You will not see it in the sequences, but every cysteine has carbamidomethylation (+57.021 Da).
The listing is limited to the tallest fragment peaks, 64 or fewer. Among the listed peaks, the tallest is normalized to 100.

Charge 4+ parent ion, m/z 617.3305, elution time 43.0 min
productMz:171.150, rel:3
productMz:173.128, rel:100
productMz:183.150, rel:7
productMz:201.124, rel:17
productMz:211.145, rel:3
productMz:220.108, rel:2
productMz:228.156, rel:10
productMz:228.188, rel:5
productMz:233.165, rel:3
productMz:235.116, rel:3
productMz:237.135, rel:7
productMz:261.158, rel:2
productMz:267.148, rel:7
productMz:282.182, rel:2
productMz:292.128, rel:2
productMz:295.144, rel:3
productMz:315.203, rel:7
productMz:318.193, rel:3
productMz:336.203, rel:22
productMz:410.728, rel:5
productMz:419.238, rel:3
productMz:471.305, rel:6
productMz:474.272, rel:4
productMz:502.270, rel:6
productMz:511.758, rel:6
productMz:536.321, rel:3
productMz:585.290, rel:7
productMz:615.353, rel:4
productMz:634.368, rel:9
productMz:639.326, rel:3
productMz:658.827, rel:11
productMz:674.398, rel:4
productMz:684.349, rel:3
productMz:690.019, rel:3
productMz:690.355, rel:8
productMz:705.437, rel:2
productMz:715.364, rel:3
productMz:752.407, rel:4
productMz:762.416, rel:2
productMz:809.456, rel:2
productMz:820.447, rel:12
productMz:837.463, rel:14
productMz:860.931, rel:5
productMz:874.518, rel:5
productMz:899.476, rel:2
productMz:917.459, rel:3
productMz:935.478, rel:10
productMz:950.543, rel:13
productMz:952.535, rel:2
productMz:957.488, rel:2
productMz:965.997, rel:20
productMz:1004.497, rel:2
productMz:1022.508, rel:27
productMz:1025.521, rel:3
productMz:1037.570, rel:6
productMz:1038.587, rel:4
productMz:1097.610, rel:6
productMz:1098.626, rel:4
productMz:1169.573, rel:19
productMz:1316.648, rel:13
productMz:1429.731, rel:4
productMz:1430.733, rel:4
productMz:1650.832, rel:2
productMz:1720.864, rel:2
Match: SIVVHPIAGYIFFSDWYRPAK [99%]
PTMs: none | Chemical formula: C121H172N28O28 | Calculated monoisotopic mass: 2465.2896 Da | Precursor mass error: +1.3 ppm | Share of listed intensity explained: 78% | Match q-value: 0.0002 | Neutral mass: 2465.293 Da
Assignments: a(2) (173.128), int. PI-CO (183.150), b(2) (201.124), int. PI (211.145), int. IF-CO (233.165), int. VH (237.135), int. IF (261.158), int. FF-CO (267.148), b(3)-H2O (282.182), int. AGY (292.128), int. FF (295.144), y(3) (315.203), int. VVH (336.203), y(6)^2 (410.728), int. HPIA (419.238), y(4) (471.305), int. PIAGY (502.270), y(8)^2 (511.758), b(5) (536.321), y(9)^2 (585.290), int. PIAGYI (615.353), y(5) (634.368), y(10)^2 (658.827), y(17)^3 (690.019), y(11)^2 (715.364), y(6) (820.447), y(14)^2 (860.931), b(9) (874.518), y(7) (935.478), y(16)-NH3^2 (957.488), y(16)^2 (965.997), y(8)-H2O (1004.497), y(8) (1022.508), y(17)-H2O^2 (1025.521), b(10) (1037.570), y(9) (1169.573), y(10) (1316.648), y(11) (1429.731), y(11) 13C (1430.733), y(14) (1720.864)

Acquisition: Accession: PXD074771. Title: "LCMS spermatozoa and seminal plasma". The origin of the sample is Equus caballus. Paired proteomic comparison of seminal plasma and spermatozoa fractions obtained from the same ejaculates of adult stallions. The aim is to compare abundance-based functional specialization between the two semen compartments. Experimental condition: material: seminal plasma. Peptides were produced with trypsin as the protease. Fragment spectra were generated by HCD and measured on Q Exactive HF.